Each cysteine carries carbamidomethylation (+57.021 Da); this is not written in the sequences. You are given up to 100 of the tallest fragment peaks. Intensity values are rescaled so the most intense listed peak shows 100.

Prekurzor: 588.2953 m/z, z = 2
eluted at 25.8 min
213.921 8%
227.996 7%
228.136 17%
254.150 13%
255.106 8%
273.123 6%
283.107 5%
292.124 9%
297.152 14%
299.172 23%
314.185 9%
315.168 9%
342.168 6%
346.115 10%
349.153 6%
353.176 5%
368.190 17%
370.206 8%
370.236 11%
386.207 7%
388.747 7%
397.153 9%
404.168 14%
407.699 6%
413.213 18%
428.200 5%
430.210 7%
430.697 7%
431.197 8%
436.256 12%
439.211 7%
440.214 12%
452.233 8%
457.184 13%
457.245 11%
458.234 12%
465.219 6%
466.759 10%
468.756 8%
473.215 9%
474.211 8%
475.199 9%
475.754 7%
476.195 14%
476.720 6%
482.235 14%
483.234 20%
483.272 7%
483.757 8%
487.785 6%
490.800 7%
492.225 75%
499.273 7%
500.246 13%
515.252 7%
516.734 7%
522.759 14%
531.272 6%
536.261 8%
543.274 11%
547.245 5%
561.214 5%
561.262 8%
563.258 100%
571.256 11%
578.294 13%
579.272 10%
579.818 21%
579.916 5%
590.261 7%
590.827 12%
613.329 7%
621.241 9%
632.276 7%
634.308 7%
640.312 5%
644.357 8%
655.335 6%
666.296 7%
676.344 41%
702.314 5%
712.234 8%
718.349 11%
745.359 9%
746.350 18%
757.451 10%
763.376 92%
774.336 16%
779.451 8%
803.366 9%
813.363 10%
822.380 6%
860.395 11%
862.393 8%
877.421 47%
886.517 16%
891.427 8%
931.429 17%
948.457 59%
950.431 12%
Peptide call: QVANM(ox)VDNLR - fairly confident, 90%
Modified residues: oxidation on M5
Calculated mass: 1174.5765 Da
Error: -0.3 ppm
Backbone bonds with an ion: 4 of 9
Order not fixed by the main ion series: Q1-V2, M5-D7, N8-R10
Ion assignments:
- 228.136: b2
- 299.172: b3
- 413.213: b4
- 430.210: y7-H2O^2
- 430.697: y7-NH3^2
- 439.211: y7^2
- 500.246: y4-NH3
- 515.252: y9-H2O^2
- 745.359: y6-H2O
- 746.350: y6-NH3
- 763.376: y6
- 774.336: b7
- 860.395: y7-NH3
- 877.421: y7
- 931.429: y8-NH3
- 948.457: y8

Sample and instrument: Taxon: Ovis aries. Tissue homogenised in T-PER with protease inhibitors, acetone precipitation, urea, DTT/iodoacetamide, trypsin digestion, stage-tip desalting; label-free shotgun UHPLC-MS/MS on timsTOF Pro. The proteins had been digested by trypsin. The mass spectrometer used for acquisition was timsTOF Pro.